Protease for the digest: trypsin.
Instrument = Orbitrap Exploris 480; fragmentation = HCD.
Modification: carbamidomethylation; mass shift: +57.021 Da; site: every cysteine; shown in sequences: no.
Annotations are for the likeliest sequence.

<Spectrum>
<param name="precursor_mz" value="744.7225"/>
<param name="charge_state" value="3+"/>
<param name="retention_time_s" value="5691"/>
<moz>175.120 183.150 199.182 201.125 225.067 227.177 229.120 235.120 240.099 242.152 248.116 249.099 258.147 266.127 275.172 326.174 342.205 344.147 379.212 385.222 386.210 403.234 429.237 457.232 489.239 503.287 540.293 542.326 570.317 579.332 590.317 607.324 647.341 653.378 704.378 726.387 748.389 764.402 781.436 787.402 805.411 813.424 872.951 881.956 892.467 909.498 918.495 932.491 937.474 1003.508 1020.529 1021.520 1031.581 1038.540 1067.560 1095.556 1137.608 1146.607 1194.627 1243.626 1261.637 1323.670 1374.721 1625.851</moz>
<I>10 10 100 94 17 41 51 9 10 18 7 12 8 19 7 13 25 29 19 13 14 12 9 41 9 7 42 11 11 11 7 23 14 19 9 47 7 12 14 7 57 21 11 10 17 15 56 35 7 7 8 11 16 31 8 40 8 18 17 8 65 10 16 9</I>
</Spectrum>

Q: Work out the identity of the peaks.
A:
y2	275.172
y3	403.234
y4	540.293
y5	653.378
y6	781.436
y7	909.498
y8	1038.540
y9	1137.608
y13	1625.851
y13(2+)	813.424
y14(2+)	881.956
b2	229.120
b3	342.205
b5	607.324
b6	704.378
b8	932.491
b9	1095.556
b10	1194.627
b11	1323.670
y2-NH3	258.147
y3-H2O	385.222
y3-NH3	386.210
y7-NH3	892.467
y8-H2O	1020.529
y8-NH3	1021.520
y14-H2O(2+)	872.951
y15-NH3(2+)	937.474
a2	201.125
a5	579.332
a9	1067.560
int II-CO	199.182
int II	227.177
int HP	235.120
int IQ	242.152
int QH	266.127
int PLD	326.174
int IQH	379.212
int PLDY	489.239

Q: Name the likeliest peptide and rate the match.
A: DIIQHPLDYVEQQIHQQK
Posterior probability: 0.99

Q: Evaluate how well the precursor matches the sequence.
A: +5.5 ppm, based on a calculated m/z of 744.7184.

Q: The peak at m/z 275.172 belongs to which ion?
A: The peak at m/z 275.172 belongs to y2, i.e. the last 2 residues (QK), charge 1+.

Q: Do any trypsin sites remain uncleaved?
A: The peptide contains none.